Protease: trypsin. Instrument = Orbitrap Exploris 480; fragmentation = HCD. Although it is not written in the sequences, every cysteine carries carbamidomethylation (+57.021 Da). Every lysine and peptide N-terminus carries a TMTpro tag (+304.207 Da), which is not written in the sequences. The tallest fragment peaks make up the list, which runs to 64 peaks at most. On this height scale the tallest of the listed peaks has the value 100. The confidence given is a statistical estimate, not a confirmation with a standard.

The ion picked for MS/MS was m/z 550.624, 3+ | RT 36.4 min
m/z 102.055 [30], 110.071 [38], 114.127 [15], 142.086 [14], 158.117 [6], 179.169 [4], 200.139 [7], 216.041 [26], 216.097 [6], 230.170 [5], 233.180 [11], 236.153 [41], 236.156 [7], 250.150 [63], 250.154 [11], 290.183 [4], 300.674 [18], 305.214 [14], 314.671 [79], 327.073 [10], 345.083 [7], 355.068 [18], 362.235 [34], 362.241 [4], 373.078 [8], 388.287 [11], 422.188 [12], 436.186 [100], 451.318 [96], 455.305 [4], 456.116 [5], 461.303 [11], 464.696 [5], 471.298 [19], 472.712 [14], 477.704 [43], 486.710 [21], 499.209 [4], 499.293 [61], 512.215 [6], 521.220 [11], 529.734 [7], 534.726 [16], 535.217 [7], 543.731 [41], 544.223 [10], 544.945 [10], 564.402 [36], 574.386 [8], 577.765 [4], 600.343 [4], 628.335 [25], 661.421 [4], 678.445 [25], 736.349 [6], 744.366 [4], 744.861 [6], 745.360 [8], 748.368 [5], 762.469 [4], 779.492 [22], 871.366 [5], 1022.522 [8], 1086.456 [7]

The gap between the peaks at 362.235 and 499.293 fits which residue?
A gap of 137.058 fits histidine (H), residue mass 137.059.

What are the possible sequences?
1. GHEY[Phospho]TNIK, probability 99%

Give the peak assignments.
y1 at 451.318; y2 at 564.402; y3 at 678.445; y4 at 779.492; y5 at 1022.522; b1 at 362.235; b2 at 499.293; b2++ at 250.150; b3 at 628.335; b3++ at 314.671; b4 at 871.366; b4++ at 436.186; b5++ at 486.710; b6 at 1086.456; b6++ at 543.731; y3-NH3 at 661.421; y4-NH3 at 762.469; b5-H2O++ at 477.704; b6-H2O++ at 534.726; b6-NH3++ at 535.217; a2 at 471.298; a3 at 600.343; parent-NH3+++ at 544.945; int. TN at 216.097; int. Y[Phospho]T-H2O at 327.073; int. Y[Phospho]T at 345.083; int. EY[Phospho]-H2O at 355.068; int. EY[Phospho] at 373.078; E immonium at 102.055; H immonium at 110.071; Y(ph) immonium at 216.041; cleaved tag at 305.214

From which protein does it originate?
Tyrosine-protein phosphatase non-receptor type 11 (PTPN11, Q06124), residues 539 to 546.

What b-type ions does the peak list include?
b1, b2, b3, b4, b5 and b6.

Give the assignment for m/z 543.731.
The signal at m/z 543.731 is annotated b6++: the first 6 residues (GHEYTN), charge 2+.